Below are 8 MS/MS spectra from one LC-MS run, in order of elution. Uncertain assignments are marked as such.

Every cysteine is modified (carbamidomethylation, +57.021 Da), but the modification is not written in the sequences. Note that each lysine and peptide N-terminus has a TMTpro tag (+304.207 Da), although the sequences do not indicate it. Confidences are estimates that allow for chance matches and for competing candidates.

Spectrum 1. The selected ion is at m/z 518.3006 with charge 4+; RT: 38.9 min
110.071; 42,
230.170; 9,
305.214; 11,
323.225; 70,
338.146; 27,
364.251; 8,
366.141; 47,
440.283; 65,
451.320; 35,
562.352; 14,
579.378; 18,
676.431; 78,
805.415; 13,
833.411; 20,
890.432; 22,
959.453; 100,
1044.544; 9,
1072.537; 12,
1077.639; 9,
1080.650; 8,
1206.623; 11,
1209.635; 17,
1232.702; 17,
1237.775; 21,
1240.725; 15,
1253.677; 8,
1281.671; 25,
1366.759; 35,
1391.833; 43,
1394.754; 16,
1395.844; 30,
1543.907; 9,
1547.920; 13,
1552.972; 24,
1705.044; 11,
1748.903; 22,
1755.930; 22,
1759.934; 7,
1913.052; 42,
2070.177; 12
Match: EAIQRELDLPQK plus a sodium ion in place of a proton (+21.982 Da), site not determined, 40% / other, 60%
Observed mass: 2069.173 Da
Assignments: y1 +K at 451.320, y2 +Q at 579.378, y3 +P at 676.431, b8 at 1281.671, b9 +L at 1394.754, y2-NH3 at 562.352, a8 at 1253.677, a9 at 1366.759, p at 2070.177, whole tag at 305.214

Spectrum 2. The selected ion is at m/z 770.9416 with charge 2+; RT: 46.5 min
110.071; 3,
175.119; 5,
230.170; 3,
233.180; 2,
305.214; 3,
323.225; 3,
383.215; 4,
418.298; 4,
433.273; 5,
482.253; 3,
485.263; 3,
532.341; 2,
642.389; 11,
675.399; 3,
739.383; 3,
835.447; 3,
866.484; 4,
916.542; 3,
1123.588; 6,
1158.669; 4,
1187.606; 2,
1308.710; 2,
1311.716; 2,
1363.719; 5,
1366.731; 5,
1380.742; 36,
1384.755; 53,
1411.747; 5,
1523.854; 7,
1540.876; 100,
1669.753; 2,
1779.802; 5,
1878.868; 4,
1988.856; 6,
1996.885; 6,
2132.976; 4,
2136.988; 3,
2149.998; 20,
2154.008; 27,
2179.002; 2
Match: LQELQLEHAR, 70% / other, 30%
Observed mass: 1539.869 Da
Assignments: y1 +R at 175.119, y3 +HA at 383.215, y7 at 866.484, y9 +QE at 1123.588, b1 +L at 418.298, b3 +QE at 675.399, b5 +LQ at 916.542, b7 +LE at 1158.669, p at 1540.876, immonium H at 110.071, whole tag at 305.214

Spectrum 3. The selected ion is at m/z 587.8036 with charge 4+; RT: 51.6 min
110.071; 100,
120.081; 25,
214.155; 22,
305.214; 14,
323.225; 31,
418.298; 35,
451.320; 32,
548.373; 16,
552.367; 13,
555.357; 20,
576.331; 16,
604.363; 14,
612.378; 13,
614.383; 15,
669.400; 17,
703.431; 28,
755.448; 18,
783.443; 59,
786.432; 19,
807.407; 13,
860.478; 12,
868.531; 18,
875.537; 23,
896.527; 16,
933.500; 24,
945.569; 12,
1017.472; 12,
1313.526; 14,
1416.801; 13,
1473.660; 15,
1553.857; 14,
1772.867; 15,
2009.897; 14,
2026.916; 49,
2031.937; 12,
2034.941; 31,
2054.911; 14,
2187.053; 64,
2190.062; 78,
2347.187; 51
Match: VGDAQGMFEPDGGGRPK + a sodium ion in place of a proton (+21.982 Da) (site open), 40% / other, 60%
Observed mass: 2347.185 Da
Assignments: y1 +K at 451.320, y2 +P at 548.373, y6 at 875.537, y14 at 1772.867, b3 +VGD at 576.331, b11 at 1473.660, immonium F at 120.081, whole tag at 305.214

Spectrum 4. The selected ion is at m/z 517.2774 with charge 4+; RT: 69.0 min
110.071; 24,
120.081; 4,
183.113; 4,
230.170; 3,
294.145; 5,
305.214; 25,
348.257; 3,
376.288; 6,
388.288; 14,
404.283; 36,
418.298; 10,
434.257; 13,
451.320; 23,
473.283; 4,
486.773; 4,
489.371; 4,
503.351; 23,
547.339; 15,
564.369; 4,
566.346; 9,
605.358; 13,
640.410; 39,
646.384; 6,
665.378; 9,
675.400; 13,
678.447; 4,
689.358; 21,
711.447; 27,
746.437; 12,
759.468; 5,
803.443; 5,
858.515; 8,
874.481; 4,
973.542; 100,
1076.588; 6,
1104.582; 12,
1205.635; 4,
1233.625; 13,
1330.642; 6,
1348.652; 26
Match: VVHAFDMEDLGD(-h2o)K, 40% / VVHAFDMED(-h2o)LGDK, 20% / other, 40%
The doubt is over which residue is modified.
Observed mass: 2065.080 Da
Assignments for the first candidate: y1 +K at 451.320, y3 +GD(-h2o) at 605.358, b1 +V at 404.283, b2 +V at 503.351, b3 +H at 640.410, b4 +A at 711.447, b5 +F at 858.515, b6 +D at 973.542, b7 +M at 1104.582, b8 +E at 1233.625, b9 +D at 1348.652, b9-H2O at 1330.642, a1 at 376.288, a7 at 1076.588, a8 at 1205.635, immonium H at 110.071, immonium F at 120.081, whole tag at 305.214

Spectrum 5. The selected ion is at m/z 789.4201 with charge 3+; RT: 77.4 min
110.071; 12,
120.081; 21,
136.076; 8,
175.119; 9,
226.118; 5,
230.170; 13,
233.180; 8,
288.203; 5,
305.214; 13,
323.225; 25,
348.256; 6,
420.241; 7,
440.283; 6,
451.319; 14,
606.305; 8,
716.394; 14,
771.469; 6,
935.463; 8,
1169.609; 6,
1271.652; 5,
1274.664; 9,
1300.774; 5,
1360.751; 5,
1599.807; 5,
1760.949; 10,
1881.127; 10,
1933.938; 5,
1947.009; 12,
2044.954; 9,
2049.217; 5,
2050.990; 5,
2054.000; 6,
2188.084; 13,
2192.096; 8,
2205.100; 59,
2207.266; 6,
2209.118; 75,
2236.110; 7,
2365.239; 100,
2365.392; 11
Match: none found
Observed mass: 2365.238 Da

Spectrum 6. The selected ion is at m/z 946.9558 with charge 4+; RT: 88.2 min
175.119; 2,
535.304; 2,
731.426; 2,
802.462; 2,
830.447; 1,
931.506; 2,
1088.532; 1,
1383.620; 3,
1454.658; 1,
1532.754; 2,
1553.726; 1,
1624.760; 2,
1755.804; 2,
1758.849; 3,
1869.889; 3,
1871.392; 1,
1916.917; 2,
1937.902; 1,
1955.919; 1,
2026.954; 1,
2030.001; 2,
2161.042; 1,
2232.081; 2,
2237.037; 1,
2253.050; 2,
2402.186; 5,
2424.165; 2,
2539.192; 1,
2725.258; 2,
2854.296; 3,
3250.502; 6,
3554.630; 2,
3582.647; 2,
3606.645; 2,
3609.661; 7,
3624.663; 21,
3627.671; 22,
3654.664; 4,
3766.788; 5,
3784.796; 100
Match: TEPVAEEGEDAVAMLSAPETLTEEEQEELRR plus a sodium ion in place of a proton (+21.982 Da), site not determined, 90%
Observed mass: 3783.794 Da
Assignments: y1 +R at 175.119, y6 at 830.447, y8 +EE at 1088.532, y12 at 1532.754, y14 +PE at 1758.849, y16 +SA at 1916.917, y17 +L at 2030.001, y18 +M at 2161.042, y19 +A at 2232.081, y21 +AV at 2402.186, y22 +D(na) at 2539.192, y24 +GE at 2725.258, y25 +E at 2854.296, y29 at 3250.502, b2 +TE at 535.304, b4 +PV at 731.426, b5 +A at 802.462, b6 +E at 931.506, b10 at 1383.620, b11 +A at 1454.658, b12 +V at 1553.726, b13 +A at 1624.760, b14 +M at 1755.804, b16 +LS at 1955.919, b17 +A at 2026.954, b19 +PE at 2253.050, b16-H2O at 1937.902, p at 3784.796

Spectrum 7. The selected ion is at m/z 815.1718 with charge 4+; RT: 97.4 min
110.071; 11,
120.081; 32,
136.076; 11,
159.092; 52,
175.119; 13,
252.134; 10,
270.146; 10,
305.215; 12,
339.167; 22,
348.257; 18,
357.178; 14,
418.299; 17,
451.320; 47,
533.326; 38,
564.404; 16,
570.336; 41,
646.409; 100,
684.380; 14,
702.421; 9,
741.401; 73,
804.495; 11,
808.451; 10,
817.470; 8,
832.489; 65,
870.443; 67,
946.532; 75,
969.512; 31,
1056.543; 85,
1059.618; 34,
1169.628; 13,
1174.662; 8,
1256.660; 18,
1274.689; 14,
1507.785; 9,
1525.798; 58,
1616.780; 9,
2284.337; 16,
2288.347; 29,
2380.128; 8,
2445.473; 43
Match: LDLWNLN(deam)NDTEVPTASISVEGNPALNR, 60% / LDLWNLNN(deam)DTEVPTASISVEGNPALNR, 35%
The doubt is over which residue is modified.
Observed mass: 3256.658 Da
Assignments for the first candidate: y1 +R at 175.119, y5 at 570.336, y6 +N at 684.380, y7 +G at 741.401, y8 +E at 870.443, y9 +V at 969.512, y10 +S at 1056.543, y11 +I at 1169.628, y12 +S at 1256.660, y15 +PTA at 1525.798, b1 +L at 418.299, b2 +D at 533.326, b3 +L at 646.409, b4 +W at 832.489, b5 +N at 946.532, b6 +L at 1059.618, y15-H2O at 1507.785, b11-NH3 at 1616.780, a4 at 804.495, internal-PTA-H2O at 252.134, internal-PTA at 270.146, internal-PTAS at 357.178, immonium W at 159.092, whole tag at 305.215

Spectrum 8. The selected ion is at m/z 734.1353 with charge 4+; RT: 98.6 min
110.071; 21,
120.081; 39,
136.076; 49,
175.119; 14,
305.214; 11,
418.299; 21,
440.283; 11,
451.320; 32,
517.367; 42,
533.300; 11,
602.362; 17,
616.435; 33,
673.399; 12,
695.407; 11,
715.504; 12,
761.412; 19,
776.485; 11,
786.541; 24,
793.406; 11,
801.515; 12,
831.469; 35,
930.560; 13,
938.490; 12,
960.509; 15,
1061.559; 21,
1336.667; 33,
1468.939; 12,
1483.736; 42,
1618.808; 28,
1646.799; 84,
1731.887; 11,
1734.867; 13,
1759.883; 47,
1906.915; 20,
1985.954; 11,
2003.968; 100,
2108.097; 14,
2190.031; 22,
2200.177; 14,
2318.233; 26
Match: IVVQGEPGDDFYIITEGTASVLQR with a sodium ion in place of a proton (+21.982 Da); the site is not settled, 90%
Observed mass: 2932.512 Da
Assignments: y1 +R at 175.119, y5 at 602.362, y6 +A at 673.399, y8 +GT at 831.469, y9 +E at 960.509, y10 +T at 1061.559, y15 at 1734.867, y17 +GD at 1906.915, y18 +P at 2003.968, y20 +GE at 2190.031, b1 +I at 418.299, b2 +V at 517.367, b3 +V at 616.435, b5 +QG at 801.515, b6 +E at 930.560, b10 at 1336.667, b11 +F at 1483.736, b12 +Y at 1646.799, b13 +I at 1759.883, y18-H2O at 1985.954, a12 at 1618.808, a13 at 1731.887, immonium F at 120.081, immonium Y at 136.076, whole tag at 305.214

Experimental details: The biological material was derived from Rattus norvegicus. Sample details: material: hippocampus; time: aged (70 weeks old at start); tmt mix: ethanol gavage and water gavage rats; fraction: 23. The digest was prepared with trypsin. Recorded on Q Exactive HF.